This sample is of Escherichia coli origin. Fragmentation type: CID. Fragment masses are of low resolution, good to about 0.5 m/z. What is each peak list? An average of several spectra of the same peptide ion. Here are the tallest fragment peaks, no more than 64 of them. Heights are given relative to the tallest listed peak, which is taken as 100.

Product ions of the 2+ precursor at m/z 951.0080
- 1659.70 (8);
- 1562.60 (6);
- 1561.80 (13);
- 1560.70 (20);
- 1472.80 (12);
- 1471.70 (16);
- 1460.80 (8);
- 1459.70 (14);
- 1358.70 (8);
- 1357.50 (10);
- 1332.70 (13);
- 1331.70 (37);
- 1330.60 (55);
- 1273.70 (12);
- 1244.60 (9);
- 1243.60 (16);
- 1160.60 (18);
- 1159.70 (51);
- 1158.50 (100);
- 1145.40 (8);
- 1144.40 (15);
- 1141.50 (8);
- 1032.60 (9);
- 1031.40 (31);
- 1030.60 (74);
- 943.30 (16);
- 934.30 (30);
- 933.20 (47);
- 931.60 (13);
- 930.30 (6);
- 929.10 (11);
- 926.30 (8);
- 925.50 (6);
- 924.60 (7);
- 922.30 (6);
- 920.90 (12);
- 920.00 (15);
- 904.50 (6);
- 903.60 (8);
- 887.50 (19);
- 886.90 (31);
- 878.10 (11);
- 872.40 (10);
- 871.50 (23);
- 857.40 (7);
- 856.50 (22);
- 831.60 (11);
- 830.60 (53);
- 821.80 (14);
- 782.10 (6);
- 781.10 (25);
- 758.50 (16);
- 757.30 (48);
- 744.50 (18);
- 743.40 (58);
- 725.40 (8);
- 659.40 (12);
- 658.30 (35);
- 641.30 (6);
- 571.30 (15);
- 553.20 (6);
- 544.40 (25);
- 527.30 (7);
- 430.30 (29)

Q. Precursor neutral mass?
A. Multiplying (m/z − 1.00728) by 2 gives a neutral mass of 1900.001 Da.

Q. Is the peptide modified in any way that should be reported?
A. Nope.

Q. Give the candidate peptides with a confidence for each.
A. KIVTEGDKSSVVNNPTGR - 0.99

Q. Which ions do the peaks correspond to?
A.
430.30 → y4+
527.30 → y5-NH3+
544.40 → y5+
553.20 → b5-H2O+
571.30 → b5+
641.30 → y6-NH3+
658.30 → y6+
659.40 → y6+ isotope
725.40 → b7-H2O+
743.40 → b7+
744.50 → b7+ isotope
757.30 → y7+
781.10 → y15++
830.60 → y16++
856.50 → y8+
857.40 → y8+ isotope
871.50 → b8+
872.40 → b8+ isotope
878.10 → y17-H2O++
886.90 → y17++
943.30 → y9+
1030.60 → y10+
1031.40 → y10+ isotope
1141.50 → y11-NH3+
1144.40 → b11+
1145.40 → b11+ isotope
1158.50 → y11+
1159.70 → y11+ isotope
1243.60 → b12+
1244.60 → b12+ isotope
1273.70 → y12+
1330.60 → y13+
1331.70 → y13+ isotope
1357.50 → b13+
1358.70 → b13+ isotope
1459.70 → y14+
1460.80 → y14+ isotope
1471.70 → b14+
1472.80 → b14+ isotope
1560.70 → y15+
1561.80 → y15+ isotope
1659.70 → y16+

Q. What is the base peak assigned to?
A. The peak at m/z 1158.50 comes from y11+, that is, the last 11 residues (KSSVVNNPTGR), charge 1+.

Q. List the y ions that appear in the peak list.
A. y4, y5, y6, y7, y8, y9, y10, y11, y12, y13, y14, y15, y16 and y17.